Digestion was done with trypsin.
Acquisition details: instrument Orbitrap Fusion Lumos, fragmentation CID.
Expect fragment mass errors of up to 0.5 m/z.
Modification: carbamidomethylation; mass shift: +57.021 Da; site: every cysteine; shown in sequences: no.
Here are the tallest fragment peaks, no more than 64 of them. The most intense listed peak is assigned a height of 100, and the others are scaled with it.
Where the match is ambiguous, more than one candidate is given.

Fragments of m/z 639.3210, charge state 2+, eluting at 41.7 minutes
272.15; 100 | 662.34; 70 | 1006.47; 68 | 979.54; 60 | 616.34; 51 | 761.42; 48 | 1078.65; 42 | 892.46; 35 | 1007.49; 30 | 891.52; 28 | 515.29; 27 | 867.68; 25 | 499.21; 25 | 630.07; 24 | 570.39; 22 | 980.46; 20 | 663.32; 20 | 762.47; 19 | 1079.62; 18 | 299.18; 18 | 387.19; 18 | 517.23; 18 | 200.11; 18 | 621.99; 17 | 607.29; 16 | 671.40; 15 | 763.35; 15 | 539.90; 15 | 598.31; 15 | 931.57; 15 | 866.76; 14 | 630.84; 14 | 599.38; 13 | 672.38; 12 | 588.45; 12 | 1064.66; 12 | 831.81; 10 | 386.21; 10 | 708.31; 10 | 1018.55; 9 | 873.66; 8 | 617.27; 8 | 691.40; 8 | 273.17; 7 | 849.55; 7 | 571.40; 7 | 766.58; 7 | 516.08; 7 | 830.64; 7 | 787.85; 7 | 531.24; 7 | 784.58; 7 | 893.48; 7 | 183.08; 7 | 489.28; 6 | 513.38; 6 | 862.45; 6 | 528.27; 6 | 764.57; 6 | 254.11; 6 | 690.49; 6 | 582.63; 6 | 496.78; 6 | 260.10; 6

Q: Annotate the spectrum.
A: [(183.08, "b2-NH3+"), (200.11, "b2+"), (254.11, "y2-H2O+"), (272.15, "y2+"), (299.18, "b3+"), (386.21, "b4+"), (387.19, "y3+"), (489.28, "a5+"), (499.21, "b5-H2O+"), (515.29, "y4+"), (517.23, "b5+"), (539.90, "y9++"), (598.31, "b6-H2O+"), (616.34, "b6+"), (617.27, "b6+ isotope"), (662.34, "y5+"), (663.32, "y5+ isotope"), (761.42, "y6+"), (762.47, "y6+ isotope"), (891.52, "b8+"), (892.46, "y7+"), (893.48, "y7+ isotope"), (979.54, "y8+"), (980.46, "y8+ isotope"), (1006.47, "b9+"), (1007.49, "b9+ isotope"), (1078.65, "y9+"), (1079.62, "y9+ isotope")]

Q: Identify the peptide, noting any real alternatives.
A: AQVSMVFQDPR (almost certain, 99%)

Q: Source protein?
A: ABC transporter, ATP-binding protein (H641_02108, U1GMG3), residues 89 to 99.

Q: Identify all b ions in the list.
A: b2, b3, b4, b5, b6, b8 and b9.

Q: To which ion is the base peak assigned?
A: m/z 272.15 is identified as y2+, representing the last 2 residues (PR), charge 1+.